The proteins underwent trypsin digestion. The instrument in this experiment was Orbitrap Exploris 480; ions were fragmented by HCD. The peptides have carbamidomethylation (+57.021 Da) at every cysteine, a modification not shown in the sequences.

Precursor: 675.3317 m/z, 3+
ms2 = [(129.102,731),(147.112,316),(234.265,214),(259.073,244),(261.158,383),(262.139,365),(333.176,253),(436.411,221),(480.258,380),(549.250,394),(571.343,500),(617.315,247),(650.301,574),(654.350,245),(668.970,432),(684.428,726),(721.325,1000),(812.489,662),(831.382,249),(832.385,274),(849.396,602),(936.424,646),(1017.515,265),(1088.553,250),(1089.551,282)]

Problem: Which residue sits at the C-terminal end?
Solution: K = lysine.

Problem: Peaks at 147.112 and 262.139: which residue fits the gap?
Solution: Spacing 115.027 -> aspartate (D), residue mass 115.027.

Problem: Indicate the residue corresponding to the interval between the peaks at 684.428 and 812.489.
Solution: The step is 128.061; glutamine (Q) has residue mass 128.059 and matches it.

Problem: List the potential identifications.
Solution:
* KLESLLQM(ox)ESQATSEADK (0.99)

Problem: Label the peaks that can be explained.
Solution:
147.112: y1
262.139: y2
333.176: y3
549.250: y5
650.301: y6
849.396: y8
936.424: y9
571.343: b5
684.428: b6
812.489: b7
1088.553: b9
129.102: y1-H2O
831.382: y8-H2O
1089.551: b9 iso1

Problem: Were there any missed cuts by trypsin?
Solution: After K1; 1 in total.

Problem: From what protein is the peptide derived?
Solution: Importin N-terminal domain-containing protein (imb-1, Q9BIB8), residues 565 to 582.

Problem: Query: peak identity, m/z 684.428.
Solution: m/z 684.428 is labelled b6, which refers to the first 6 residues (KLESLL), charge 1+.